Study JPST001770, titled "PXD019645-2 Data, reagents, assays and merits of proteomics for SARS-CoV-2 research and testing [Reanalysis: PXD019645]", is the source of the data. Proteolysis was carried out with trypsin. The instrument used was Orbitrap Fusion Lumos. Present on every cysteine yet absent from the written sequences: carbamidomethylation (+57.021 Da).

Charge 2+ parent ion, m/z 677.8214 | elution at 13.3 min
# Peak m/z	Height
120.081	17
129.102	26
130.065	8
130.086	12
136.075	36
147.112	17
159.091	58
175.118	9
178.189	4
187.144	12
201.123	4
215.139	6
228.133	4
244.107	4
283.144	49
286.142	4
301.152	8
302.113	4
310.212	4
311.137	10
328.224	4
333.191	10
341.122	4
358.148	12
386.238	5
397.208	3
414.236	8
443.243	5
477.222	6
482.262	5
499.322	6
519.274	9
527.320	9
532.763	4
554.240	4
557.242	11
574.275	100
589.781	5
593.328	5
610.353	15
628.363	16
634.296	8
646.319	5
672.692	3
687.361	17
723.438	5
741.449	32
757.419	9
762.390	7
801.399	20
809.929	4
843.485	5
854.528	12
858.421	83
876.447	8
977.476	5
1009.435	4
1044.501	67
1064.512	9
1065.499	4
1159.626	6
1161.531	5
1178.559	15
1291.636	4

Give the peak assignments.
120.081	immonium F
136.075	immonium Y
159.091	immonium W
175.118	y1
228.133	int NL
244.107	int WG
283.144	a2
311.137	b2
358.148	int WGN
477.222	y4
554.240	b4
557.242	y5-NH3
574.275	y5
687.361	y6
801.399	y7
858.421	y8
1044.501	y9

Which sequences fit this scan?
YFWGNLPGMNR (99%)

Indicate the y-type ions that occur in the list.
y1, y4, y5, y6, y7, y8 and y9.